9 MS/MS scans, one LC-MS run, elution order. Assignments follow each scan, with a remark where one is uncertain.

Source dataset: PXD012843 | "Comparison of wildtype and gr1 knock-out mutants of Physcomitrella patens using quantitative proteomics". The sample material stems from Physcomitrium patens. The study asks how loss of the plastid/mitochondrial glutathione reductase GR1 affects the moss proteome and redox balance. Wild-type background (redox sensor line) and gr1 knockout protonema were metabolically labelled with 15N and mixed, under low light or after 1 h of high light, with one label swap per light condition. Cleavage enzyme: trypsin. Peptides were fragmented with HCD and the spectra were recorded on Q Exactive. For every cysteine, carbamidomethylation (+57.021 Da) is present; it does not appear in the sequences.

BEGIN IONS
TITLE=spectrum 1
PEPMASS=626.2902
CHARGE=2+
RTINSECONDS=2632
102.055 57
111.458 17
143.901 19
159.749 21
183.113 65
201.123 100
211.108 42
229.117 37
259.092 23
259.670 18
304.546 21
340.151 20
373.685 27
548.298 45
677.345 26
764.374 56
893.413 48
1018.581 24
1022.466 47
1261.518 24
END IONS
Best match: EVEESEGSGSLK picked at isotope +1
Match confidence: 90%
Close rivals: none
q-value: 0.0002 | Protein match: Malic enzyme (LOC112288778, A9TV50) | Residues: 407-418 | Organism: Physcomitrium patens
Marked peaks: 201.123 a2 | 102.055 a1 | 764.374 y8 | 893.413 y9 | 1022.466 y10 | 548.298 y6 | 211.108 b2-18 | 229.117 b2 | 373.685 y8-18^2+ | 677.345 y7 | 259.092 internal EE | 340.151 b3-18

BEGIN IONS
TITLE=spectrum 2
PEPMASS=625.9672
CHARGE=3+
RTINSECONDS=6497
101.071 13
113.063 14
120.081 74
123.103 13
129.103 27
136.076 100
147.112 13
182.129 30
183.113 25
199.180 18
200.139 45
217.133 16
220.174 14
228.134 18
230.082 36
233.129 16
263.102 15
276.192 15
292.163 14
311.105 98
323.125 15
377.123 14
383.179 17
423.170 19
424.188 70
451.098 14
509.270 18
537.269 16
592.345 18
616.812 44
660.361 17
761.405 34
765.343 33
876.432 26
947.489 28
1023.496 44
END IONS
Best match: LLEHVPEEYPYKNDE picked at isotope +1
Match confidence: 65%
Close rivals: none
Marked peaks: 136.076 immonium Y | 424.188 internal YPY | 765.343 y6 | 947.489 b8 | 592.345 b5 | 199.180 a2 | 383.179 y6^2+ | 377.123 y3

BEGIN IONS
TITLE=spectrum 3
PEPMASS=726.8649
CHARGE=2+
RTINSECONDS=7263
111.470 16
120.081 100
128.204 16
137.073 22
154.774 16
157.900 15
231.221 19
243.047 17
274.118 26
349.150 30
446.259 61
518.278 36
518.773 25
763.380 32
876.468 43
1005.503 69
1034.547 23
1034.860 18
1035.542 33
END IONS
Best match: GSFGVELTDTPTTK
Match confidence: 90%
Close rivals: none
Precursor mass error: +0.6 ppm | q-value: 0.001 | Protein match: Polyunsaturated fatty acid specific elongation enzyme 1 (PSE1, Q8S4Q5) | Residues: 24-37 | Organism: Physcomitrium patens
Marked peaks: 120.081 immonium F | 1005.503 y9 | 446.259 y4 | 876.468 y8 | 763.380 y7 | 349.150 b4 | 274.118 b3-18

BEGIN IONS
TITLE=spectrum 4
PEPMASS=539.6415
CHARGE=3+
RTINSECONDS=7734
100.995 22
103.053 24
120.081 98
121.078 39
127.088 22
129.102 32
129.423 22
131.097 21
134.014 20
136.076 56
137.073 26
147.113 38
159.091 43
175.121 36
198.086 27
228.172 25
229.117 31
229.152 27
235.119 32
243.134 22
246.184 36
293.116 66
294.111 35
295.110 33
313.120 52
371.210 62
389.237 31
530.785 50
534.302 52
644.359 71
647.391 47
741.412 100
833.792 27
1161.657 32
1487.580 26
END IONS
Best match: HPSVILIDPPASIEK picked at isotope +1
Match confidence: 99%
Close rivals: none
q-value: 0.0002 | Protein match: Inositol-tetrakisphosphate 1-kinase (LOC112289031, A9RIR3) | Residues: 76-90 | Organism: Physcomitrium patens
Marked peaks: 741.412 y7 | 644.359 y6 | 371.210 y7^2+ | 534.302 b5 | 647.391 b6 | 147.113 y1 | 129.102 y1-18 | 235.119 b2 | 389.237 y3

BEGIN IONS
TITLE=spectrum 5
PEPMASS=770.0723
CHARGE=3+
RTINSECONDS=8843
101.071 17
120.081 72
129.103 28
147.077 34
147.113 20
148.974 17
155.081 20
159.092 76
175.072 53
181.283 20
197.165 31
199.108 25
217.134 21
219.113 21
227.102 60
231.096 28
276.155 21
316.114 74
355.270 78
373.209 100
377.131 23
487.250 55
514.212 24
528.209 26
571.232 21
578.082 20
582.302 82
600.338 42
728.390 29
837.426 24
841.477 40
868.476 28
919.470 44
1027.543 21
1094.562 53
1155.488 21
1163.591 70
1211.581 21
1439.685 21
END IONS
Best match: KLIPEEGTPEWDALQLNPEK picked at isotope +1
Match confidence: 99%
Close rivals: none
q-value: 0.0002
Marked peaks: 373.209 y3 | 355.270 b3 | 159.092 immonium W | 316.114 internal EEG | 487.250 y4 | 1094.562 b10 | 600.338 y5 | 841.477 y7 | 728.390 y6 | 129.103 y1-18 | 868.476 b8 | 528.209 internal PEWD | 514.212 internal PEEGT | 1027.543 y9 | 276.155 y2 | 147.113 y1 | 101.071 immonium Q

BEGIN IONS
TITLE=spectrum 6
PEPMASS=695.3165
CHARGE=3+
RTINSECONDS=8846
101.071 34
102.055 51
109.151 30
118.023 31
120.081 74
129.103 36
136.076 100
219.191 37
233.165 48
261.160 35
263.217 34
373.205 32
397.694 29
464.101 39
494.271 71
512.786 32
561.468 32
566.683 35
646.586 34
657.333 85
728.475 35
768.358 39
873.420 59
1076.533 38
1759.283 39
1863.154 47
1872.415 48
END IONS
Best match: LFTFEEGEQESEYGYVR picked at isotope +1
Match confidence: 90%
Close rivals: none
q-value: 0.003
Marked peaks: 136.076 immonium Y | 657.333 y5 | 120.081 immonium F | 494.271 y4 | 873.420 y7 | 102.055 immonium E | 233.165 a2 | 768.358 y6-18 | 261.160 b2 | 101.071 immonium Q

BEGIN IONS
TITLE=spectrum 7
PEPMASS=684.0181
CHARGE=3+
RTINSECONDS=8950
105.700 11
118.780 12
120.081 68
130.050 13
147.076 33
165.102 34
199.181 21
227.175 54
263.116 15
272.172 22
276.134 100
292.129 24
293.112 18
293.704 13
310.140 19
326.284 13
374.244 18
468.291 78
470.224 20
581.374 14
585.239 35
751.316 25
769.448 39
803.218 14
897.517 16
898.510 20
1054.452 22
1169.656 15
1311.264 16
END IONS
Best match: HDQGFPSIGDVQSTIPVPR
Match confidence: 90%
Close rivals: none
Precursor mass error: +2.2 ppm | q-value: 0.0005
Marked peaks: 468.291 y4 | 120.081 immonium F | 769.448 y7 | 585.239 b5 | 751.316 b7-18 | 272.172 y2 | 1054.452 b10 | 470.224 b9^2+ | 897.517 y8 | 581.374 y5

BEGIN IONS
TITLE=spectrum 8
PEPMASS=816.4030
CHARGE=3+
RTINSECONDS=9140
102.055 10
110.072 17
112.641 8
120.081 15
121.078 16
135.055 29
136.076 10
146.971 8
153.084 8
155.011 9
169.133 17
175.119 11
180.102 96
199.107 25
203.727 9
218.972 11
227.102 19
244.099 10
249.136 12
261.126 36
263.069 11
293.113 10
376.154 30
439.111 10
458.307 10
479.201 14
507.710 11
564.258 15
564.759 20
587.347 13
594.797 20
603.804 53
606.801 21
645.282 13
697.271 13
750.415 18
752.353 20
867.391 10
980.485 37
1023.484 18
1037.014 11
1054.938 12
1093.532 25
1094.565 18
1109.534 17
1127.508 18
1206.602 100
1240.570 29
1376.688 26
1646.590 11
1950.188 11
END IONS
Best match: LM(ox)DIDSEHLGIPETEYEAIVR picked at isotope +1
Match confidence: 99%
Close rivals: none
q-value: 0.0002
Marked peaks: 1206.602 y10 | 603.804 y10^2+ | 261.126 b2 | 376.154 b3 | 1240.570 b11 | 1376.688 y12 | 199.107 internal PE-28 | 1093.532 y19^2+ | 564.759 b10^2+ 13C | 594.797 y10-18^2+ | 227.102 internal PE | 1127.508 b10 | 750.415 y6 | 1109.534 y9 | 110.072 immonium H | 564.258 b10^2+ | 479.201 b8^2+ | 587.347 y5 | 175.119 y1 | 263.069 internal M(ox)D | 102.055 immonium E | 293.113 internal EY | 136.076 immonium Y | 458.307 y4

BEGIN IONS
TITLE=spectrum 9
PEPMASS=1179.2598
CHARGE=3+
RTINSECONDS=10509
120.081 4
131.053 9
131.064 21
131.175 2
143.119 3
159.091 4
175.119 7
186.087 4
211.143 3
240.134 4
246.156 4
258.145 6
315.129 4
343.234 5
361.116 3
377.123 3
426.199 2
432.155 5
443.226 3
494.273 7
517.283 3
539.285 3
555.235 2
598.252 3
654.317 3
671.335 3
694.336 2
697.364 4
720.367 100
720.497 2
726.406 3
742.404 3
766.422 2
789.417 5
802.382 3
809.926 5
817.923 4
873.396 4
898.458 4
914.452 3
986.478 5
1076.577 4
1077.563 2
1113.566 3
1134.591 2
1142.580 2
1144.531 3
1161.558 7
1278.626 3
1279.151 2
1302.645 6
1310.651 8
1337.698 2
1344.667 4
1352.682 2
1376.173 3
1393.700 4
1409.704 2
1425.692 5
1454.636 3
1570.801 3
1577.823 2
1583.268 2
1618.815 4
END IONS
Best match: ISGINAEVMPGQWEFQIGPAGPLEVGDHVM(ox)IAR picked at isotope +1
Match confidence: 85%
Close rivals: ISGIN(deam)AEVMPGQWEFQIGPAGPLEVGDHVM(ox)IAR, 5%
The extra dalton could be deamidation or an isotope peak.
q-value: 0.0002 | Protein match: glutamine synthetase (LOC112273274, A0A2K1IW52) | Residues: 258-290 | Organism: Physcomitrium patens
Marked peaks, assuming the first: 1310.651 y24^2+ | 175.119 y1 | 258.145 b3 | 789.417 y15^2+ | 1425.692 y26^2+ | 120.081 immonium F | 159.091 immonium W | 817.923 y16^2+ | 240.134 b3-18 | 246.156 y2 | 1393.700 y26-64^2+ | 315.129 internal NAE | 742.404 y6 | 914.452 y8 | 539.285 b6-17 | 1376.173 y25^2+ | 1142.580 y10 | 1409.704 y13 | 1577.823 y15 | 766.422 b8-18 | 1352.682 y12